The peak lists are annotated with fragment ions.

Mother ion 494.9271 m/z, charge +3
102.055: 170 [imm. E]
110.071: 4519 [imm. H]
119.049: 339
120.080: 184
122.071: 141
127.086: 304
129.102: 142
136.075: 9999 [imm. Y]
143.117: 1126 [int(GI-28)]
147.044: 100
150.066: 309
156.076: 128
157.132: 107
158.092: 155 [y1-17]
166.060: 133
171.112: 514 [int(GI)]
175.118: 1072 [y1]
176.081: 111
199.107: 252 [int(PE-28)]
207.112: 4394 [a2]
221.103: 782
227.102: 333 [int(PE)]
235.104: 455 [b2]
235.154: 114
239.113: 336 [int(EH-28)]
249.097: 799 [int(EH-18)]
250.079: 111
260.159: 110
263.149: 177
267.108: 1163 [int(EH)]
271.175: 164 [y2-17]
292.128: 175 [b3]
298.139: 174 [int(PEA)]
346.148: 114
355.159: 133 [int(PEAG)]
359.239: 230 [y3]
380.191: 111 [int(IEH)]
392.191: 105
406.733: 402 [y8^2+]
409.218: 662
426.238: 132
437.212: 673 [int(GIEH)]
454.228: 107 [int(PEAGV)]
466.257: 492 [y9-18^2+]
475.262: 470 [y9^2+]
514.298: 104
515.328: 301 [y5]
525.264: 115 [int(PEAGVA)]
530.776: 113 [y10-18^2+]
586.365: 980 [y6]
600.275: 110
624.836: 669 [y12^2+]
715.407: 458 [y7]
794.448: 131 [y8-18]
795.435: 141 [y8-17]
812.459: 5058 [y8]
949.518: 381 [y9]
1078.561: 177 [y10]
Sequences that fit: {"AYGIEHPEAGVALR": "99%"}
Monoisotopic mass: 1481.7627 Da
Mass error: -2.2 ppm
Matched intensity: 89%
Cleavages seen: 10 of 13
Neutral mass: 1481.759 Da
Order not fixed by the main ion series: A1-Y2, G10-V11, A12-L13

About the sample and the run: Digestion was done with trypsin. Fragmentation was carried out by HCD, with Q Exactive HF as the instrument.